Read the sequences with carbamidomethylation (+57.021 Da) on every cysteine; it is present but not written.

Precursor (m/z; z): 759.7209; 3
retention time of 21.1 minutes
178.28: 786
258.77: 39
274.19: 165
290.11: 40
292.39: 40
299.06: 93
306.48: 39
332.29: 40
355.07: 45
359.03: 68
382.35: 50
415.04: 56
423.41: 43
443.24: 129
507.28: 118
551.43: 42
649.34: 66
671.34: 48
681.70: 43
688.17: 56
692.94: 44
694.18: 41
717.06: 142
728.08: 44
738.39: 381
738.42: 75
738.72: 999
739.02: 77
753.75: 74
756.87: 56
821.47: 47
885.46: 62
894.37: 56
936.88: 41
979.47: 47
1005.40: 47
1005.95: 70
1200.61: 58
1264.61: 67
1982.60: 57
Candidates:
* VYRM[+15.9949]QGVEIGDKHVEVM[+15.9949]VR - 0.90
Mods: oxidation on M4 and oxidation on M17
Molecular formula: C97H161N29O30S2
Calculated monoisotopic mass: 2276.1406 Da
Explained intensity: 25%
Observed mass: 2276.141 Da
Stretches of unproven order: V1-E8, I9-D11, H13-V14, E15-M17, V18-R19
Peak annotations: y2 = 274.19 | y7 2+ = 443.24 | y8 2+ = 507.28 | y5 = 649.34 | p-CH4SO 3+ = 738.39 | b13-NH3 2+ = 756.87 | y7-CH4SO = 821.47 | y7 = 885.46 | b8 = 979.47 | b11 = 1264.61

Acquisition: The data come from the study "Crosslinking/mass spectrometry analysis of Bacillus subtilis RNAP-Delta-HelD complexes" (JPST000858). The sample: organism: Bacillus subtilis; material: purified RNA polymerase complex; genotype: RNAP from helD and rpoE (delta) deletion strain; treatment: delta and HelD added; extract: SEC-enriched crosslinked peptides; fraction: SEC fraction 8. Proteins were digested with trypsin. Measured on Orbitrap Fusion Lumos.